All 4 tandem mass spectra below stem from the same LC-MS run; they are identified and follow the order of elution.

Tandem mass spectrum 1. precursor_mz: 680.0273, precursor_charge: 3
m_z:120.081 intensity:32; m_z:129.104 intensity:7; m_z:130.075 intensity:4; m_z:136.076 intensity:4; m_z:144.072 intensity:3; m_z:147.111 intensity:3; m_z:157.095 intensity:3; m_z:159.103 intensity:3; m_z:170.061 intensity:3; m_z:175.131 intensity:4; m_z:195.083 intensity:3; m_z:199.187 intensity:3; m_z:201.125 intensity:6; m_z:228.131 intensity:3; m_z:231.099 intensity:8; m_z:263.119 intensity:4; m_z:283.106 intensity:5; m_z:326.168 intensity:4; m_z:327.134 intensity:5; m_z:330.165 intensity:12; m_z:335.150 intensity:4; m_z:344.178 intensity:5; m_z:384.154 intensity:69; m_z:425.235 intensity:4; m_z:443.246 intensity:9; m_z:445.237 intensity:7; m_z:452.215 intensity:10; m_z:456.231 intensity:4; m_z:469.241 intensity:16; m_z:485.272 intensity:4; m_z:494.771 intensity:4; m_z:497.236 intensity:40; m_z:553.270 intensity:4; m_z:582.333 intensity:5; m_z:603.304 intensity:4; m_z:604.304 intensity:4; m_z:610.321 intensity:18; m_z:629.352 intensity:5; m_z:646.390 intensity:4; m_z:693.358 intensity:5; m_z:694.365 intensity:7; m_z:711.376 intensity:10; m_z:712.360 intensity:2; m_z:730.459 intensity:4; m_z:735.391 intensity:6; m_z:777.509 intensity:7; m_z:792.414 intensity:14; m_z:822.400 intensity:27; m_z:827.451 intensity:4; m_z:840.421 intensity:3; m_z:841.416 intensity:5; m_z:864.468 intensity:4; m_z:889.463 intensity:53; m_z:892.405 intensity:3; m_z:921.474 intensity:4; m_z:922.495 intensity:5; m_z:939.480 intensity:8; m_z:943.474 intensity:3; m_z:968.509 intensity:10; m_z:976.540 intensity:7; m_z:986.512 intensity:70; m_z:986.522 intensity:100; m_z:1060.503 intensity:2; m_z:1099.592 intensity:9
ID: (-17.03)-QTNGLITEVLPPGSVDSLSK, high
Chemical formula: C89H148N22O32
Mass error: -1.4 ppm
Share of listed intensity explained: 58%
Protein match: Serpin-ZX (E6C27_scaffold82G006250, A0A5A7VDL5)
Neutral mass: 2037.060 Da
Annotation:
m_z:120.081 intensity:32 ion:?; m_z:129.104 intensity:7 ion:y1-H2O; m_z:130.075 intensity:4 ion:?; m_z:136.076 intensity:4 ion:?; m_z:144.072 intensity:3 ion:?; m_z:147.111 intensity:3 ion:y1; m_z:157.095 intensity:3 ion:?; m_z:159.103 intensity:3 ion:?; m_z:170.061 intensity:3 ion:?; m_z:175.131 intensity:4 ion:?; m_z:195.083 intensity:3 ion:?; m_z:199.187 intensity:3 ion:?; m_z:201.125 intensity:6 ion:SL internal; m_z:228.131 intensity:3 ion:?; m_z:231.099 intensity:8 ion:TE internal; m_z:263.119 intensity:4 ion:?; m_z:283.106 intensity:5 ion:?; m_z:326.168 intensity:4 ion:?; m_z:327.134 intensity:5 ion:b3; m_z:330.165 intensity:12 ion:TEV internal; m_z:335.150 intensity:4 ion:?; m_z:344.178 intensity:5 ion:?; m_z:384.154 intensity:69 ion:b4; m_z:425.235 intensity:4 ion:?; m_z:443.246 intensity:9 ion:?; m_z:445.237 intensity:7 ion:y9^2+; m_z:452.215 intensity:10 ion:?; m_z:456.231 intensity:4 ion:?; m_z:469.241 intensity:16 ion:a5; m_z:485.272 intensity:4 ion:?; m_z:494.771 intensity:4 ion:?; m_z:497.236 intensity:40 ion:b5; m_z:553.270 intensity:4 ion:?; m_z:582.333 intensity:5 ion:?; m_z:603.304 intensity:4 ion:?; m_z:604.304 intensity:4 ion:?; m_z:610.321 intensity:18 ion:b6; m_z:629.352 intensity:5 ion:?; m_z:646.390 intensity:4 ion:?; m_z:693.358 intensity:5 ion:b7-H2O; m_z:694.365 intensity:7 ion:?; m_z:711.376 intensity:10 ion:b7; m_z:712.360 intensity:2 ion:?; m_z:730.459 intensity:4 ion:?; m_z:735.391 intensity:6 ion:y7; m_z:777.509 intensity:7 ion:?; m_z:792.414 intensity:14 ion:y8; m_z:822.400 intensity:27 ion:b8-H2O; m_z:827.451 intensity:4 ion:?; m_z:840.421 intensity:3 ion:b8; m_z:841.416 intensity:5 ion:?; m_z:864.468 intensity:4 ion:?; m_z:889.463 intensity:53 ion:y9; m_z:892.405 intensity:3 ion:?; m_z:921.474 intensity:4 ion:b9-H2O; m_z:922.495 intensity:5 ion:?; m_z:939.480 intensity:8 ion:b9; m_z:943.474 intensity:3 ion:?; m_z:968.509 intensity:10 ion:y10-H2O; m_z:976.540 intensity:7 ion:?; m_z:986.512 intensity:70 ion:y10; m_z:986.522 intensity:100 ion:?; m_z:1060.503 intensity:2 ion:?; m_z:1099.592 intensity:9 ion:y11

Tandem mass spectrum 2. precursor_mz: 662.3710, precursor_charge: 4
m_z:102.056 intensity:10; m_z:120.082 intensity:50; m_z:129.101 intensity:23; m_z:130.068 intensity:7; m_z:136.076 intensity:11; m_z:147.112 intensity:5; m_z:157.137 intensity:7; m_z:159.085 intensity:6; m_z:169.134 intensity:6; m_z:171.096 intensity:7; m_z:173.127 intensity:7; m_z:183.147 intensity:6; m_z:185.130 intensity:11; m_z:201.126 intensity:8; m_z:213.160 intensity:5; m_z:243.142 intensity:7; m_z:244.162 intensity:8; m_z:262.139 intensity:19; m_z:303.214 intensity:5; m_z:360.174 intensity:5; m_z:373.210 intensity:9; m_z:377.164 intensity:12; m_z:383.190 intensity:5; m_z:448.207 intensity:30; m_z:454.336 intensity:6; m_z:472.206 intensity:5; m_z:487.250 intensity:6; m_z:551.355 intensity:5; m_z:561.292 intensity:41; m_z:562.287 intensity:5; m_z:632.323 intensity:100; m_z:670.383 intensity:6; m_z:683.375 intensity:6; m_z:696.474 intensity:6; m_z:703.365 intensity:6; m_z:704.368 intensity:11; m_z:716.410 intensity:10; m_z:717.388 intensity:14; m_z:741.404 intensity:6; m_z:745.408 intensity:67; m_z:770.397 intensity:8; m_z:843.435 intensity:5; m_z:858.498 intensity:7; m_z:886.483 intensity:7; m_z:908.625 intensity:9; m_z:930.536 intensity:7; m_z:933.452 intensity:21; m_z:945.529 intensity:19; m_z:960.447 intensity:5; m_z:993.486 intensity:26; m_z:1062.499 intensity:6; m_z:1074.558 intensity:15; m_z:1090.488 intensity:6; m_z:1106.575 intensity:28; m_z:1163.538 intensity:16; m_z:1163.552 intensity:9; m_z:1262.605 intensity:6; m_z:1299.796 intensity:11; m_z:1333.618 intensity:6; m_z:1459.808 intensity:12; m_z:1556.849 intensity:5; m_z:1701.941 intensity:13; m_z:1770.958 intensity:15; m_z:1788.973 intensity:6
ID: KLLVNKLVYNNC(+57.02)LESILALADDK, high
Chemical formula: C118H200N30O36S
Mass error: +3.3 ppm
Share of listed intensity explained: 57%
Protein match: Dimeric phloem specific lectin PP2 (E5676_scaffold302G00020, A0A5D3CK31)
Neutral mass: 2645.455 Da
Annotation:
m_z:102.056 intensity:10 ion:immonium E; m_z:120.082 intensity:50 ion:?; m_z:129.101 intensity:23 ion:y1-H2O; m_z:130.068 intensity:7 ion:?; m_z:136.076 intensity:11 ion:immonium Y; m_z:147.112 intensity:5 ion:y1; m_z:157.137 intensity:7 ion:?; m_z:159.085 intensity:6 ion:?; m_z:169.134 intensity:6 ion:b3-H2O^2+; m_z:171.096 intensity:7 ion:?; m_z:173.127 intensity:7 ion:?; m_z:183.147 intensity:6 ion:?; m_z:185.130 intensity:11 ion:LA internal; m_z:201.126 intensity:8 ion:?; m_z:213.160 intensity:5 ion:LV internal; m_z:243.142 intensity:7 ion:?; m_z:244.162 intensity:8 ion:?; m_z:262.139 intensity:19 ion:y2; m_z:303.214 intensity:5 ion:?; m_z:360.174 intensity:5 ion:?; m_z:373.210 intensity:9 ion:y7^2+; m_z:377.164 intensity:12 ion:y3; m_z:383.190 intensity:5 ion:?; m_z:448.207 intensity:30 ion:y4; m_z:454.336 intensity:6 ion:b4; m_z:472.206 intensity:5 ion:?; m_z:487.250 intensity:6 ion:?; m_z:551.355 intensity:5 ion:b5-NH3; m_z:561.292 intensity:41 ion:y5; m_z:562.287 intensity:5 ion:?; m_z:632.323 intensity:100 ion:y6; m_z:670.383 intensity:6 ion:?; m_z:683.375 intensity:6 ion:?; m_z:696.474 intensity:6 ion:b6; m_z:703.365 intensity:6 ion:?; m_z:704.368 intensity:11 ion:?; m_z:716.410 intensity:10 ion:?; m_z:717.388 intensity:14 ion:?; m_z:741.404 intensity:6 ion:?; m_z:745.408 intensity:67 ion:y7; m_z:770.397 intensity:8 ion:?; m_z:843.435 intensity:5 ion:?; m_z:858.498 intensity:7 ion:y8; m_z:886.483 intensity:7 ion:b15-NH3^2+; m_z:908.625 intensity:9 ion:b8; m_z:930.536 intensity:7 ion:?; m_z:933.452 intensity:21 ion:?; m_z:945.529 intensity:19 ion:y9; m_z:960.447 intensity:5 ion:?; m_z:993.486 intensity:26 ion:?; m_z:1062.499 intensity:6 ion:?; m_z:1074.558 intensity:15 ion:y10; m_z:1090.488 intensity:6 ion:?; m_z:1106.575 intensity:28 ion:?; m_z:1163.538 intensity:16 ion:?; m_z:1163.552 intensity:9 ion:?; m_z:1262.605 intensity:6 ion:?; m_z:1299.796 intensity:11 ion:b11; m_z:1333.618 intensity:6 ion:?; m_z:1459.808 intensity:12 ion:b12; m_z:1556.849 intensity:5 ion:?; m_z:1701.941 intensity:13 ion:b14; m_z:1770.958 intensity:15 ion:b15-H2O; m_z:1788.973 intensity:6 ion:b15

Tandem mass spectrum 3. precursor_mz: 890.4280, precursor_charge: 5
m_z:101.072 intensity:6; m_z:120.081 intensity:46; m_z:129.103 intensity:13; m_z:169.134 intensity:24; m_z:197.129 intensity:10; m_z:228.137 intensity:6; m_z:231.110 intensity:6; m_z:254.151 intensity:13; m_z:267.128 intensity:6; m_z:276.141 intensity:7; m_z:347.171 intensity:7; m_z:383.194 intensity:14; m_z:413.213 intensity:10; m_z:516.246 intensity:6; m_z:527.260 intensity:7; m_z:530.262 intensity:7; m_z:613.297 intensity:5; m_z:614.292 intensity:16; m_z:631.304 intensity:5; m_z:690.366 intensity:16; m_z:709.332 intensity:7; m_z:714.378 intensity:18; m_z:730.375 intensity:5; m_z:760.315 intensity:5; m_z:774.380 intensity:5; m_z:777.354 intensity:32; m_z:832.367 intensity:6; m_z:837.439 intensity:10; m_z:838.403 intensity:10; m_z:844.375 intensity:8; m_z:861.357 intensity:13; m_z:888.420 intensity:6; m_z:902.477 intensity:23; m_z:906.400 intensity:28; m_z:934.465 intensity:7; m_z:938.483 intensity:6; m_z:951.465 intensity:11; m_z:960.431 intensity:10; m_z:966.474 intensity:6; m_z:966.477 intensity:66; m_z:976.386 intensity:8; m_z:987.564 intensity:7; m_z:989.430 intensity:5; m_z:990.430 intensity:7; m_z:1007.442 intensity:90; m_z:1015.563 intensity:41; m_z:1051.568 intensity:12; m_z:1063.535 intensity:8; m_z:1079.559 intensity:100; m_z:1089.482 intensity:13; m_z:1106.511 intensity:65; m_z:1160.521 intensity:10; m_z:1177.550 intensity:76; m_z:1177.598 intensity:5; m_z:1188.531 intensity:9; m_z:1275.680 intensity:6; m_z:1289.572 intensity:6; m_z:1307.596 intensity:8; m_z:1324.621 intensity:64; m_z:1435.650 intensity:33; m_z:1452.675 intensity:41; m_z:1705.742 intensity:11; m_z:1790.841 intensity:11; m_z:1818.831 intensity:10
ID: KPIGM(+15.99)FFELPVGEFTVNNKGC(+57.02)EDTGLVQFAVTEYSNHEK, fairly high
Chemical formula: C199H299N49O63S2
Mass error: -2.3 ppm
Share of listed intensity explained: 75%
Protein match: Dimeric phloem specific lectin PP2 (E5676_scaffold302G00020, A0A5D3CK31)
Neutral mass: 4447.104 Da
Annotation:
m_z:101.072 intensity:6 ion:immonium Q; m_z:120.081 intensity:46 ion:immonium F; m_z:129.103 intensity:13 ion:y1-H2O; m_z:169.134 intensity:24 ion:PV-CO internal; m_z:197.129 intensity:10 ion:PV internal; m_z:228.137 intensity:6 ion:VQ internal; m_z:231.110 intensity:6 ion:?; m_z:254.151 intensity:13 ion:PVG internal; m_z:267.128 intensity:6 ion:?; m_z:276.141 intensity:7 ion:?; m_z:347.171 intensity:7 ion:QFA internal; m_z:383.194 intensity:14 ion:PVGE internal; m_z:413.213 intensity:10 ion:y3; m_z:516.246 intensity:6 ion:?; m_z:527.260 intensity:7 ion:y4; m_z:530.262 intensity:7 ion:PVGEF internal; m_z:613.297 intensity:5 ion:?; m_z:614.292 intensity:16 ion:y5; m_z:631.304 intensity:5 ion:?; m_z:690.366 intensity:16 ion:b6; m_z:709.332 intensity:7 ion:?; m_z:714.378 intensity:18 ion:?; m_z:730.375 intensity:5 ion:?; m_z:760.315 intensity:5 ion:?; m_z:774.380 intensity:5 ion:?; m_z:777.354 intensity:32 ion:y6; m_z:832.367 intensity:6 ion:?; m_z:837.439 intensity:10 ion:b7; m_z:838.403 intensity:10 ion:?; m_z:844.375 intensity:8 ion:?; m_z:861.357 intensity:13 ion:?; m_z:888.420 intensity:6 ion:?; m_z:902.477 intensity:23 ion:b8-CH4SO; m_z:906.400 intensity:28 ion:y7; m_z:934.465 intensity:7 ion:?; m_z:938.483 intensity:6 ion:a8; m_z:951.465 intensity:11 ion:?; m_z:960.431 intensity:10 ion:?; m_z:966.474 intensity:6 ion:b8; m_z:966.477 intensity:66 ion:?; m_z:976.386 intensity:8 ion:?; m_z:987.564 intensity:7 ion:?; m_z:989.430 intensity:5 ion:y8-H2O; m_z:990.430 intensity:7 ion:y8-NH3; m_z:1007.442 intensity:90 ion:y8; m_z:1015.563 intensity:41 ion:b9-CH4SO; m_z:1051.568 intensity:12 ion:a9; m_z:1063.535 intensity:8 ion:?; m_z:1079.559 intensity:100 ion:b9; m_z:1089.482 intensity:13 ion:y9-NH3; m_z:1106.511 intensity:65 ion:y9; m_z:1160.521 intensity:10 ion:y10-NH3; m_z:1177.550 intensity:76 ion:y10; m_z:1177.598 intensity:5 ion:?; m_z:1188.531 intensity:9 ion:?; m_z:1275.680 intensity:6 ion:b11; m_z:1289.572 intensity:6 ion:?; m_z:1307.596 intensity:8 ion:y11-NH3; m_z:1324.621 intensity:64 ion:y11; m_z:1435.650 intensity:33 ion:y12-NH3; m_z:1452.675 intensity:41 ion:y12; m_z:1705.742 intensity:11 ion:?; m_z:1790.841 intensity:11 ion:?; m_z:1818.831 intensity:10 ion:?

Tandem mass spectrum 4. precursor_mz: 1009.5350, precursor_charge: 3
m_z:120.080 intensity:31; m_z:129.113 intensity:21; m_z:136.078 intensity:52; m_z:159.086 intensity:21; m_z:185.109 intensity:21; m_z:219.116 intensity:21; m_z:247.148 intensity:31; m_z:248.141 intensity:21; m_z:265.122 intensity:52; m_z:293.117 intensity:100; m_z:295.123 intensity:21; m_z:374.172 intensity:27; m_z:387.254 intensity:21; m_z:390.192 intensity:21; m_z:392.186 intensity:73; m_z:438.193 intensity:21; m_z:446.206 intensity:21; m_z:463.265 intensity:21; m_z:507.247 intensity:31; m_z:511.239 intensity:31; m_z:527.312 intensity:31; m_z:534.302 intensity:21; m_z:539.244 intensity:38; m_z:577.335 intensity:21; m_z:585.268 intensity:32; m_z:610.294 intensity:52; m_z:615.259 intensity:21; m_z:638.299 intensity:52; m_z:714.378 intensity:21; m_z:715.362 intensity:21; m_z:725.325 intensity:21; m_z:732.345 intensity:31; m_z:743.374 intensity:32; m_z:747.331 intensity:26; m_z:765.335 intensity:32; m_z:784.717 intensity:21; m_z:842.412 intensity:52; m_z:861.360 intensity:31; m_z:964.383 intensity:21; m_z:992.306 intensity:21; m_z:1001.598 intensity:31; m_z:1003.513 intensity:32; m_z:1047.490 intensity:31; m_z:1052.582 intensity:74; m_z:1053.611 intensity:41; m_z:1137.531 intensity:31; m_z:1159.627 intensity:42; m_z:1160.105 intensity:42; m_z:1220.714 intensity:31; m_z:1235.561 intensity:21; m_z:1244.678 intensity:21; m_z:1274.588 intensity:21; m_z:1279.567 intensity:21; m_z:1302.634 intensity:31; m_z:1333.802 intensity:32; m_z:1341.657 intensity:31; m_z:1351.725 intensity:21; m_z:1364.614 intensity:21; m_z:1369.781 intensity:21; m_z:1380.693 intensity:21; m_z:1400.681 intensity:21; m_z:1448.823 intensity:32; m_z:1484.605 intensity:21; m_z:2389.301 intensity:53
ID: EYVFVANSDNLGAVVDLQILNHLIQNK, fairly high
Chemical formula: C136H216N36O42
Mass error: -1.4 ppm
Share of listed intensity explained: 32%
Protein match: UTP--glucose-1-phosphate uridylyltransferase (E5676_scaffold451G001650, A0A5D3BPF1)
Neutral mass: 3025.583 Da
Annotation:
m_z:120.080 intensity:31 ion:immonium F; m_z:129.113 intensity:21 ion:?; m_z:136.078 intensity:52 ion:immonium Y; m_z:159.086 intensity:21 ion:?; m_z:185.109 intensity:21 ion:?; m_z:219.116 intensity:21 ion:?; m_z:247.148 intensity:31 ion:?; m_z:248.141 intensity:21 ion:?; m_z:265.122 intensity:52 ion:a2; m_z:293.117 intensity:100 ion:b2; m_z:295.123 intensity:21 ion:?; m_z:374.172 intensity:27 ion:b3-H2O; m_z:387.254 intensity:21 ion:?; m_z:390.192 intensity:21 ion:?; m_z:392.186 intensity:73 ion:b3; m_z:438.193 intensity:21 ion:?; m_z:446.206 intensity:21 ion:?; m_z:463.265 intensity:21 ion:?; m_z:507.247 intensity:31 ion:?; m_z:511.239 intensity:31 ion:?; m_z:527.312 intensity:31 ion:?; m_z:534.302 intensity:21 ion:?; m_z:539.244 intensity:38 ion:b4; m_z:577.335 intensity:21 ion:?; m_z:585.268 intensity:32 ion:?; m_z:610.294 intensity:52 ion:?; m_z:615.259 intensity:21 ion:?; m_z:638.299 intensity:52 ion:?; m_z:714.378 intensity:21 ion:?; m_z:715.362 intensity:21 ion:?; m_z:725.325 intensity:21 ion:?; m_z:732.345 intensity:31 ion:?; m_z:743.374 intensity:32 ion:?; m_z:747.331 intensity:26 ion:?; m_z:765.335 intensity:32 ion:?; m_z:784.717 intensity:21 ion:?; m_z:842.412 intensity:52 ion:?; m_z:861.360 intensity:31 ion:?; m_z:964.383 intensity:21 ion:?; m_z:992.306 intensity:21 ion:?; m_z:1001.598 intensity:31 ion:?; m_z:1003.513 intensity:32 ion:precursor-H2O^3+; m_z:1047.490 intensity:31 ion:?; m_z:1052.582 intensity:74 ion:?; m_z:1053.611 intensity:41 ion:?; m_z:1137.531 intensity:31 ion:?; m_z:1159.627 intensity:42 ion:y21^2+; m_z:1160.105 intensity:42 ion:?; m_z:1220.714 intensity:31 ion:y10; m_z:1235.561 intensity:21 ion:b11-NH3; m_z:1244.678 intensity:21 ion:y23^2+; m_z:1274.588 intensity:21 ion:?; m_z:1279.567 intensity:21 ion:?; m_z:1302.634 intensity:31 ion:?; m_z:1333.802 intensity:32 ion:y11; m_z:1341.657 intensity:31 ion:?; m_z:1351.725 intensity:21 ion:?; m_z:1364.614 intensity:21 ion:?; m_z:1369.781 intensity:21 ion:?; m_z:1380.693 intensity:21 ion:?; m_z:1400.681 intensity:21 ion:?; m_z:1448.823 intensity:32 ion:y12; m_z:1484.605 intensity:21 ion:?; m_z:2389.301 intensity:53 ion:y22

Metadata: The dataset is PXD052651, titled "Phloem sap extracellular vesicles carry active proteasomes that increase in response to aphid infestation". The biological source of the sample is Cucumis melo var. momordica. The study characterises the proteome of extracellular vesicles isolated from melon phloem sap and asks how it changes in response to aphid infestation. Vesicle samples from aphid-infested and non-infested plants were analysed; each run holds two pooled samples, with two runs per condition. Sample details: material: phloem sap extracellular vesicles. The digestion used trypsin. Instrument for these spectra: TripleTOF 5600.